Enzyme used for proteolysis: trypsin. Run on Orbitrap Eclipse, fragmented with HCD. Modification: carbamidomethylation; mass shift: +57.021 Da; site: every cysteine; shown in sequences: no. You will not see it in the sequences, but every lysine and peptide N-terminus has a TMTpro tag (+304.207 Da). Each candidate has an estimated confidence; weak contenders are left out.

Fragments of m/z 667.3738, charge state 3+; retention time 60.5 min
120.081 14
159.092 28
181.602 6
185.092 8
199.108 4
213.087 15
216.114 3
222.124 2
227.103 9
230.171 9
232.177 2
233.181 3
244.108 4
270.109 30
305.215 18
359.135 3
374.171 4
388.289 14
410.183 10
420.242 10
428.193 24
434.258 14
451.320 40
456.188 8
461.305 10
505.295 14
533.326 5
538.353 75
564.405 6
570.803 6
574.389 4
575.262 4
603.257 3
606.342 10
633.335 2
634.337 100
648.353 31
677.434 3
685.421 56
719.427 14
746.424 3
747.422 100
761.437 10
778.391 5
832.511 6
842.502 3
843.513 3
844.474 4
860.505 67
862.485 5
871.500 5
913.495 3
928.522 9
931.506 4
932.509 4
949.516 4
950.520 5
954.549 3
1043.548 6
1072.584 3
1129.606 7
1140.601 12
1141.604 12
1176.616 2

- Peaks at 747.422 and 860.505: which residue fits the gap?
  Difference 113.083, in line with leucine or isoleucine (L/I) (residue mass 113.084).

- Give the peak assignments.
  m/z 451.32: y(1)
m/z 538.35: y(2)
m/z 685.42: y(3)
m/z 871.50: y(4)
m/z 928.52: y(5)
m/z 1043.55: y(6)
m/z 1140.60: y(7)
m/z 570.80: y(7)^2
m/z 434.26: b(1)
m/z 505.30: b(2)
m/z 634.34: b(3)
m/z 747.42: b(4)
m/z 860.51: b(5)
m/z 1072.58: b(7)
m/z 1129.61: b(8)
m/z 842.50: b(5)-H2O
m/z 606.34: a(3)
m/z 719.43: a(4)
m/z 832.51: a(5)
m/z 185.09: internal PD-CO
m/z 213.09: internal PD
m/z 216.11: internal GW-CO
m/z 244.11: internal GW
m/z 270.11: internal PDG
m/z 359.14: internal DGW
m/z 456.19: internal PDGW
m/z 603.26: internal PDGWF
m/z 120.08: imm(F)
m/z 159.09: imm(W)
m/z 305.22: tag ion
m/z 843.51: b(5)-H2O iso1
m/z 1141.60: y(7) iso1

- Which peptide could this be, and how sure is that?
  EAEIIPDGWFSK 0.99